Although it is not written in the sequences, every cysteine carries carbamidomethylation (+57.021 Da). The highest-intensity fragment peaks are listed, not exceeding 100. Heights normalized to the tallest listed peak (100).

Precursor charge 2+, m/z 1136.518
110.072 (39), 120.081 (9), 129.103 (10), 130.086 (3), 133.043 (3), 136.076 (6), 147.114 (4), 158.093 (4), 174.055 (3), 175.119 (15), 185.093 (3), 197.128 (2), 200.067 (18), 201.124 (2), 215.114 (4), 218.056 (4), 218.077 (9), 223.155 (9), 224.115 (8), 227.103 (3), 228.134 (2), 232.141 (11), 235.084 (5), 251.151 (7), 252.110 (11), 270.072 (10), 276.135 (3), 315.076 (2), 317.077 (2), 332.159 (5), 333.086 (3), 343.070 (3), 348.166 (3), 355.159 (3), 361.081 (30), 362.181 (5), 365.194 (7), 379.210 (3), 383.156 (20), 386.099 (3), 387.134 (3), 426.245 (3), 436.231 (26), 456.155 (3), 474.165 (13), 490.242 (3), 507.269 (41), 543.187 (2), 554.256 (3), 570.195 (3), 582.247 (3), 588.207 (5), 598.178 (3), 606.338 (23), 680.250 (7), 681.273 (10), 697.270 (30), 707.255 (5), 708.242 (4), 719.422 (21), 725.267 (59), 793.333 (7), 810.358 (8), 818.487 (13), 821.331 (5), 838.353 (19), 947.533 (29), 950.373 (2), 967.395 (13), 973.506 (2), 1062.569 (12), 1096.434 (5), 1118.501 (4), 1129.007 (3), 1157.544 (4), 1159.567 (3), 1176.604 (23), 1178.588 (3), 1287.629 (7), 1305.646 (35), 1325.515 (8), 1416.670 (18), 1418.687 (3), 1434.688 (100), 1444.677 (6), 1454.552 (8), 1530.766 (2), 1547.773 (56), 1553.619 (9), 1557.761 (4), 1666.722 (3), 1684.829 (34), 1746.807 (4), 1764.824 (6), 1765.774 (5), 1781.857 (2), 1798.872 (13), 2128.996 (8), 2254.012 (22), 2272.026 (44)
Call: (+27.99)-DGCLNHIEENDEVLVAGFGR
Posterior probability: 0.80
Other possibilities: something unlisted [0.20]
Precursor neutral mass: 2271.021 Da
Peak annotations:
175.119	y1
232.141	y2
379.210	y3
436.231	y4
507.269	y5
606.338	y6
719.422	y7
818.487	y8
947.533	y9
1062.569	y10
1176.604	y11
1305.646	y12
1434.688	y13
1547.773	y14
1684.829	y15
1798.872	y16
2128.996	y19
361.081	b3
474.165	b4
588.207	b5
725.267	b6
838.353	b7
967.395	b8
1096.434	b9
1325.515	b11
1454.552	b12
1553.619	b13
1765.774	b15
158.093	y1-NH3
215.114	y2-NH3
362.181	y3-NH3
490.242	y5-NH3
1159.567	y11-NH3
1287.629	y12-H2O
1416.670	y13-H2O
1781.857	y16-NH3
343.070	b3-H2O
456.155	b4-H2O
570.195	b5-H2O
707.255	b6-H2O
708.242	b6-NH3
821.331	b7-NH3
950.373	b8-NH3
333.086	a3
697.270	a6
810.358	a7
2272.026	p
223.155	internal HI-CO
224.115	internal NH-CO
228.134	internal LN
251.151	internal HI
252.110	internal NH
276.135	internal AGF
365.194	internal LNH
110.072	H immonium
120.081	F immonium
133.043	C(cam) immonium

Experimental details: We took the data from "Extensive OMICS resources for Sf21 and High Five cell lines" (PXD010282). Species listed for the study: Spodoptera frugiperda and Trichoplusia ni. Sample details: strain: Sf21; material: cells; extract: tryptic peptides, high pH reversed-phase prefractionated; method: MaxQuant Andromeda peak list, HCD FTMS. The peptides result from digestion with trypsin. Fragment peaks have been charge-reduced to 1+ wherever their charge could be determined.